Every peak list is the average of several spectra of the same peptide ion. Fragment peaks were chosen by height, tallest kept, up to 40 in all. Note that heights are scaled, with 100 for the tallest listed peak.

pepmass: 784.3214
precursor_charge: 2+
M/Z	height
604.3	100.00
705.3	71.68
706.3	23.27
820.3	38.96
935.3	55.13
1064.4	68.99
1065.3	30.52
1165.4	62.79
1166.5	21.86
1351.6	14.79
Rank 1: SEDATEDDTPSTSGR
Match confidence: very strong, 99%
Modifications: none; Formula: C59H94N18O32; Share of listed intensity explained: 100%; Stretches of unproven order: S1-E2, D3-A4, P10-R15
Assigned peaks:
604.3 y6
705.3 y7
1064.4 y10
1165.4 y11
935.3 y9
820.3 y8
1065.3 y10 13C
706.3 y7 13C
1166.5 y11 13C
1351.6 y13

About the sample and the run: The sample was taken from Zea mays. Fragmented by HCD. Low-resolution MS/MS; allow 0.5 m/z on fragment masses.